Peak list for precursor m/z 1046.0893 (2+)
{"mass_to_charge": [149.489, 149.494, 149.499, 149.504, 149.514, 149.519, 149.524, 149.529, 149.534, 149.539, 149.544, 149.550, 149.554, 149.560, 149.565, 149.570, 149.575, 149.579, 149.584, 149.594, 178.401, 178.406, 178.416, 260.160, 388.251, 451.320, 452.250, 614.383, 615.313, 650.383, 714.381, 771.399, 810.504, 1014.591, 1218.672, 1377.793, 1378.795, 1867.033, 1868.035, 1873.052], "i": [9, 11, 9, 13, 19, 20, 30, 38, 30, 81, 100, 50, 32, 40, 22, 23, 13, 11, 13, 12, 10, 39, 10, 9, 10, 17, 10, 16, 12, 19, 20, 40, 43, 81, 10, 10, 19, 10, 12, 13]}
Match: (+304.21)-M(+15.99)YVPEDLLPVYK(+304.21) [0.85]
Modified residues: a TMTpro tag on the N-terminus, oxidation on M1 and a TMTpro tag on K12 | Calculated monoisotopic mass: 2090.1619 Da | Intensity explained: 15% | From protein: Pyridoxal kinase (PDXK, O00764) | Location: 126-137 | Taxon: Homo sapiens | Order taken from the database: P4-L8, P9-V10
Identified fragments:
y4	810.50
b3	714.38
b3-CH4SO	650.38
y1	451.32
y2	614.38
b2	615.31
y9	1377.79
b1	452.25

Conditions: This one is from Homo sapiens. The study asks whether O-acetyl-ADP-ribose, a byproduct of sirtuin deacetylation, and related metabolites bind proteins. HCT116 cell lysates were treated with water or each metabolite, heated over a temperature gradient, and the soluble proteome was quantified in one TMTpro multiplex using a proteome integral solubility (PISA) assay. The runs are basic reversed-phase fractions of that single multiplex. Recorded for this sample: strain: HCT116; material: cell lysate; extract: soluble fraction after 48-58 °C heat gradient; multiplexed treatments: water control, O-acetyl-ADP-ribose, ADP-ribose, nicotinamide, NAD, AMP (1 mM each). Proteolysis was carried out with trypsin. MS instrument: Orbitrap Fusion Lumos | fragmentation: HCD.